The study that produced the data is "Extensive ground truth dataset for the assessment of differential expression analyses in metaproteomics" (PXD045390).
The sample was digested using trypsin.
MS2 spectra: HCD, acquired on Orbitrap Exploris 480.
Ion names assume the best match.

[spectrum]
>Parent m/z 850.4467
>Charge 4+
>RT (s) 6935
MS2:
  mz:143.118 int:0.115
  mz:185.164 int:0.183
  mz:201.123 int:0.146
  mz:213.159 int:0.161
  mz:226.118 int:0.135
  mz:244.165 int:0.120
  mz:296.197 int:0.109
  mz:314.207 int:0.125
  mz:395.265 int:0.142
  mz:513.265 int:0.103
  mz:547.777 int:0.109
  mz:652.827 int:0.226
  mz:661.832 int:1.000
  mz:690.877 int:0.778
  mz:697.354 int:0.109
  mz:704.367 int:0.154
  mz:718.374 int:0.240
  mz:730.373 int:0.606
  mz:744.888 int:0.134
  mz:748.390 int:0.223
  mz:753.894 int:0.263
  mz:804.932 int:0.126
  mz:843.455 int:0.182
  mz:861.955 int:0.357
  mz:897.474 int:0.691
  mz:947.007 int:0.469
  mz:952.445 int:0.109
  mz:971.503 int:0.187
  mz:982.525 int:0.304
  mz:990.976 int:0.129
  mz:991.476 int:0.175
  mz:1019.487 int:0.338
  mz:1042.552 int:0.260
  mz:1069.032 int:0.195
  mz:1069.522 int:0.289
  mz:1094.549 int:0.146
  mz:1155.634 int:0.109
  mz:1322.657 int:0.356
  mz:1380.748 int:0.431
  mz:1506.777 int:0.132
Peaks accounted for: y6 (730.373), y7 (843.455), y9 (1042.552), y10 (1155.634), y12 (1380.748), y12²⁺ (690.877), y13²⁺ (748.390), y14²⁺ (804.932), y15²⁺ (861.955), y16²⁺ (897.474), y17²⁺ (947.007), y18²⁺ (982.525), b10 (1094.549), b10²⁺ (547.777), b12 (1322.657), b12²⁺ (661.832), b13²⁺ (718.374), b14 (1506.777), b14²⁺ (753.894), y9-NH3²⁺ (513.265), b12-H2O²⁺ (652.827), b14-H2O²⁺ (744.888), internal-PQ (226.118)
What it could be:
  VGTLEIHQSELDLAVANLDPQLAQLPDDQKK [high, 90%]
Modified residues: none
Chemical formula: C148H244N40O51
Mass error: -4.5 ppm
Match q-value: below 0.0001
Observed mass: 3397.758 Da